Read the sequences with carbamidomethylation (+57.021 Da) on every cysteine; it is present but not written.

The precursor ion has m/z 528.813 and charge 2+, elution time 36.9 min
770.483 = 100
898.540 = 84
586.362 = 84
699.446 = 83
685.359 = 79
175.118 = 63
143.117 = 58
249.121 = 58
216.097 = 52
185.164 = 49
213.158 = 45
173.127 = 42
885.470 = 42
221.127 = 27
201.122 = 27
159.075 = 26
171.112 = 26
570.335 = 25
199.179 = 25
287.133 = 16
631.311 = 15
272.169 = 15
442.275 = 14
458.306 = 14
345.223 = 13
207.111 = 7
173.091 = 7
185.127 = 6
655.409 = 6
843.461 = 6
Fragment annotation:
143.117 internal VA-CO
159.075 b2
171.112 internal VA
175.118 y1
185.127 internal AI
185.164 internal LV-CO
213.158 internal LV
216.097 b3
287.133 b4
345.223 y3
458.306 y4
586.362 y5
699.446 y6
770.483 y7
898.540 y9
Assignment: SAGAAIQLVAR
ID confidence: 99%
Chemical formula: C45H81N15O14; Monoisotopic mass: 1055.6087 Da; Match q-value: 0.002; Precursor neutral mass: 1055.611 Da

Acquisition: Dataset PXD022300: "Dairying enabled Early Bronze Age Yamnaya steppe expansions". Conditions of this sample: organism: Homo sapiens; material: dental calculus (ancient). Digest: trypsin. Instrument | Q Exactive HF.